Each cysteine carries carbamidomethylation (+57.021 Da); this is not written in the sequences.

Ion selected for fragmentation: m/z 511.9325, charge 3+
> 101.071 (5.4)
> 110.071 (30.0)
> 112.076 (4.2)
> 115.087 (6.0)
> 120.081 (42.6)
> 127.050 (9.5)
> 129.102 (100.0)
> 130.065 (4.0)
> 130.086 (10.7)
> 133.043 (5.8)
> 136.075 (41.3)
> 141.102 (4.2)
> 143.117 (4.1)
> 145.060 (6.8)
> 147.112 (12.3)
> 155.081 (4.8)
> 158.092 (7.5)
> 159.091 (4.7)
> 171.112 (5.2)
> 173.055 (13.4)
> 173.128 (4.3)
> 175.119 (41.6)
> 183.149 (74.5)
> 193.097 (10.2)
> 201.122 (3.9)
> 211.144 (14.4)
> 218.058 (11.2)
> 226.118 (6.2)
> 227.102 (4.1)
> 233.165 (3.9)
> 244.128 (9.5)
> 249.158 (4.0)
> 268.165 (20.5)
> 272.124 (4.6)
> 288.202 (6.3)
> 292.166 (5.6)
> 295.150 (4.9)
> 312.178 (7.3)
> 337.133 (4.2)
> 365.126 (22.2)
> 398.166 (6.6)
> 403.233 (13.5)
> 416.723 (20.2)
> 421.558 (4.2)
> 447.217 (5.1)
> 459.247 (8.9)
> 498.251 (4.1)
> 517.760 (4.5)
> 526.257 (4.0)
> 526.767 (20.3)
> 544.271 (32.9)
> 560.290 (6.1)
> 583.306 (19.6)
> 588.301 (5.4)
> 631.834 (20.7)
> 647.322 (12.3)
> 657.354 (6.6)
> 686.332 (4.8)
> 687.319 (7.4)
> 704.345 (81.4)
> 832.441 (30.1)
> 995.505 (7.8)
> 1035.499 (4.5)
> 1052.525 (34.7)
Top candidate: DGVPIGYKGSTFHR
Match confidence: 99%
Molecular formula: C69H104N20O20
Calculated mass: 1532.7736 Da
Matched intensity: 66%
Backbone bonds with an ion: 12 of 13
Species: Homo sapiens
Neutral mass: 1532.776 Da
Order not shown by the fragments: D1-G2
Marked peaks:
> 101.071 (5.4) <n/a>
> 110.071 (30.0) <immonium H>
> 112.076 (4.2) <n/a>
> 115.087 (6.0) <n/a>
> 120.081 (42.6) <immonium F>
> 127.050 (9.5) <n/a>
> 129.102 (100.0) <n/a>
> 130.065 (4.0) <n/a>
> 130.086 (10.7) <n/a>
> 133.043 (5.8) <n/a>
> 136.075 (41.3) <immonium Y>
> 141.102 (4.2) <n/a>
> 143.117 (4.1) <int(IG-CO)>
> 145.060 (6.8) <a2>
> 147.112 (12.3) <n/a>
> 155.081 (4.8) <n/a>
> 158.092 (7.5) <y1-NH3>
> 159.091 (4.7) <n/a>
> 171.112 (5.2) <int(IG)>
> 173.055 (13.4) <b2>
> 173.128 (4.3) <n/a>
> 175.119 (41.6) <y1>
> 183.149 (74.5) <int(PI-CO)>
> 193.097 (10.2) <n/a>
> 201.122 (3.9) <n/a>
> 211.144 (14.4) <int(PI)>
> 218.058 (11.2) <n/a>
> 226.118 (6.2) <n/a>
> 227.102 (4.1) <n/a>
> 233.165 (3.9) <n/a>
> 244.128 (9.5) <a3>
> 249.158 (4.0) <n/a>
> 268.165 (20.5) <int(PIG)>
> 272.124 (4.6) <b3>
> 288.202 (6.3) <n/a>
> 292.166 (5.6) <int(YK)>
> 295.150 (4.9) <y2-NH3>
> 312.178 (7.3) <y2>
> 337.133 (4.2) <n/a>
> 365.126 (22.2) <n/a>
> 398.166 (6.6) <n/a>
> 403.233 (13.5) <n/a>
> 416.723 (20.2) <y7 2+>
> 421.558 (4.2) <y11 3+>
> 447.217 (5.1) <n/a>
> 459.247 (8.9) <y3>
> 498.251 (4.1) <y8 2+>
> 517.760 (4.5) <y9-H2O 2+>
> 526.257 (4.0) <n/a>
> 526.767 (20.3) <y9 2+>
> 544.271 (32.9) <n/a>
> 560.290 (6.1) <y4>
> 583.306 (19.6) <y10 2+>
> 588.301 (5.4) <n/a>
> 631.834 (20.7) <y11 2+>
> 647.322 (12.3) <y5>
> 657.354 (6.6) <n/a>
> 686.332 (4.8) <y6-H2O>
> 687.319 (7.4) <y6-NH3>
> 704.345 (81.4) <y6>
> 832.441 (30.1) <y7>
> 995.505 (7.8) <y8>
> 1035.499 (4.5) <y9-NH3>
> 1052.525 (34.7) <y9>

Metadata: The sample originates from Homo sapiens. Conditions of this sample: material: fibroblast cells; treatment: interleukin 1-beta; extract: nuclear protein fraction; method: data-dependent LC-MS/MS, Q Exactive, label-free. For digestion, trypsin was used. Fragmented using HCD.